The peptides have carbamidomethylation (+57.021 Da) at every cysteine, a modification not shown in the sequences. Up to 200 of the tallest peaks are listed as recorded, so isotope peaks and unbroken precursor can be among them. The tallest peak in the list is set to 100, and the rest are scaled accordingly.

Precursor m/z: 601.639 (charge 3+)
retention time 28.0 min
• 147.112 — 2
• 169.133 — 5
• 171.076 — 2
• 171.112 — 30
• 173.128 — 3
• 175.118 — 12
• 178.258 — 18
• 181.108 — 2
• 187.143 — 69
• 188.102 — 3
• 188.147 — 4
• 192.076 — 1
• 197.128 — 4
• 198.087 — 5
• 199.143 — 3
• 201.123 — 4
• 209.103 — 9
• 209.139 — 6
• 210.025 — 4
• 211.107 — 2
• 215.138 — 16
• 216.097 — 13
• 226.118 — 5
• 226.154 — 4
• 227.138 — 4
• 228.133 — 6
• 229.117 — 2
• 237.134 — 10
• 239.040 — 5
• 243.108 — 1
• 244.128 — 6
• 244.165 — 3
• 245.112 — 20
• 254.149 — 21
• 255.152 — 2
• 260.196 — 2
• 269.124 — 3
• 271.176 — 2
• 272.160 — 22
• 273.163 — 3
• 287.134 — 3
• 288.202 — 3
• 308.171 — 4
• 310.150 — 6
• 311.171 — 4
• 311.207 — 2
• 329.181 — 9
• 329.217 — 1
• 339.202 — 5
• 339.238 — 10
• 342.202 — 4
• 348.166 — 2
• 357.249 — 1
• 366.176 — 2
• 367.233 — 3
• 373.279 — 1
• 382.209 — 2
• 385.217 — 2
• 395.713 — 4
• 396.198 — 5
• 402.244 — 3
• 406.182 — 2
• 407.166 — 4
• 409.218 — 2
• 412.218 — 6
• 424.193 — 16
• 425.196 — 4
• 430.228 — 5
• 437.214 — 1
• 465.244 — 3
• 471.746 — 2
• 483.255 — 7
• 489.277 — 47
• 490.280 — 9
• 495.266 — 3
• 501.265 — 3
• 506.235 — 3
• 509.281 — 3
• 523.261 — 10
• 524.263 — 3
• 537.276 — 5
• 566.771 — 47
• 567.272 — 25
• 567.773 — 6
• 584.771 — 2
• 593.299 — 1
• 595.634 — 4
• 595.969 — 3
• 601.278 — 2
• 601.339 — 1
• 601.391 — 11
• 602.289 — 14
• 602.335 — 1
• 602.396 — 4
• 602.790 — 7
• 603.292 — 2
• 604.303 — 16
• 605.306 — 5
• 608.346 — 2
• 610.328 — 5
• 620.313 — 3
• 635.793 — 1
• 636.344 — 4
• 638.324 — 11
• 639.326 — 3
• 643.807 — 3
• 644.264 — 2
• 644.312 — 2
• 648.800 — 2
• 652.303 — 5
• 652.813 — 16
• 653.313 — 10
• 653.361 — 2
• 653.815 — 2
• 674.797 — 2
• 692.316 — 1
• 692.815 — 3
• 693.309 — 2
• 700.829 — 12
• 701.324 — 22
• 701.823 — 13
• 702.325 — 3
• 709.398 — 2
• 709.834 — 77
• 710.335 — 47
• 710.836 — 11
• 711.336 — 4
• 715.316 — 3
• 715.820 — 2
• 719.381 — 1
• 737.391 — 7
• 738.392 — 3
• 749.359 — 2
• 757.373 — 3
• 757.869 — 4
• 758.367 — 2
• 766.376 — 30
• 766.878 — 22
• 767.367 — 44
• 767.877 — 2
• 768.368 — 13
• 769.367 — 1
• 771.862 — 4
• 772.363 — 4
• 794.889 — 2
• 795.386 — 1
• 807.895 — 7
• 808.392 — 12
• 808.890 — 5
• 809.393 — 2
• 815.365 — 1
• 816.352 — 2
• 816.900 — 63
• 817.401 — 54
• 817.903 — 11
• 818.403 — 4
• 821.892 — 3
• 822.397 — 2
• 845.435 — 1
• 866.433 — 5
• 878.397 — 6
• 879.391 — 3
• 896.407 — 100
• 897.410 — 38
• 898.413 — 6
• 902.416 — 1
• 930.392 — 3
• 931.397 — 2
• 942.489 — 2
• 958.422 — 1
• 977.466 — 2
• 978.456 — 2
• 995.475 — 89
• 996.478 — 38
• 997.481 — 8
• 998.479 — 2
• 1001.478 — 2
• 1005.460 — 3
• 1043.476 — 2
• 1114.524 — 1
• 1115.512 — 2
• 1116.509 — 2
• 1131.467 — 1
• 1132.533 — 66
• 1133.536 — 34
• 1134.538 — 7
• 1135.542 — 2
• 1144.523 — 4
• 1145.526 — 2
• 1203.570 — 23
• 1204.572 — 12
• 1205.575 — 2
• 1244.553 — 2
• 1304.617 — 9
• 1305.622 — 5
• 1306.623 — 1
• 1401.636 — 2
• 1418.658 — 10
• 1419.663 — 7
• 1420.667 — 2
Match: GITINTAHVEYDSNIR
Assignment confidence: confident
Theoretical neutral mass: 1801.8959 Da
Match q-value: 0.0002
What each peak is: 171.11 b2, 175.12 y1, 181.11 internal AH-28, 187.14 internal IT-28, 188.10 internal NT-28, 188.15 internal IT-28 isotope, 197.13 internal IT-18, 198.09 internal NT-18, 201.12 internal VE-28, 209.10 internal AH, 209.14 internal HV-28, 211.11 internal VE-18, 215.14 internal IT, 216.10 internal NT, 228.13 internal IN, 229.12 internal VE, 237.13 internal HV, 244.17 a3, 254.15 b3-18, 255.15 b3-18 isotope, 269.12 internal NTA-18, 271.18 y2-17, 272.16 b3, 273.16 b3 isotope, 287.13 internal NTA, 288.20 y2, 308.17 internal AHV, 310.15 internal TAH, 311.17 internal TIN-18, 329.18 internal TIN, 348.17 internal HVE-18, 366.18 internal HVE, 367.23 b4-18, 385.22 y3-17, 395.71 b8-18^2, 402.24 y3, 409.22 internal TAHV, 424.19 internal NTAH, 425.20 internal NTAH isotope, 430.23 internal TINT, 437.21 internal AHVE, 489.28 y4, 490.28 y4 isotope, 566.77 y9^2, 567.27 y9^2 isotope, 567.77 y9^2 2nd isotope, 595.63 parent-18^3, 595.97 parent-18^3 isotope, 604.30 y5, 605.31 y5 isotope, 643.81 y11-18^2, 644.31 y11-18^2 isotope, 652.81 y11^2, 653.31 y11^2 isotope, 653.36 b7-18, 653.82 y11^2 2nd isotope, 692.82 b13-17^2, 700.83 y12-18^2, 709.83 y12^2, 710.34 y12^2 isotope, 710.84 y12^2 2nd isotope, 711.34 y12^2 3rd isotope, 749.36 y6-18, 757.37 y13-18^2, 757.87 y13-17^2, 758.37 y13-17^2 isotope, 766.38 y13^2, 766.88 y13^2 isotope, 767.37 y6, 768.37 y6 isotope, 769.37 y6 2nd isotope, 807.90 y14-18^2, 808.39 y14-17^2, 808.89 y14-17^2 isotope, 809.39 y14-17^2 2nd isotope, 816.90 y14^2, 817.40 y14^2 isotope, 817.90 y14^2 2nd isotope, 818.40 y14^2 3rd isotope, 878.40 y7-18, 896.41 y7, 897.41 y7 isotope, 898.41 y7 2nd isotope, 977.47 y8-18, 978.46 y8-17, 995.48 y8, 996.48 y8 isotope, 997.48 y8 2nd isotope, 998.48 y8 3rd isotope, 1114.52 y9-18, 1115.51 y9-17, 1116.51 y9-17 isotope, 1132.53 y9, 1133.54 y9 isotope, 1134.54 y9 2nd isotope, 1135.54 y9 3rd isotope, 1203.57 y10, 1204.57 y10 isotope, 1205.58 y10 2nd isotope, 1304.62 y11, 1305.62 y11 isotope, 1306.62 y11 2nd isotope, 1401.64 y12-17, 1418.66 y12, 1419.66 y12 isotope, 1420.67 y12 2nd isotope

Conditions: The enzyme used for digestion was trypsin. Data were collected with HCD fragmentation on Orbitrap Fusion Lumos.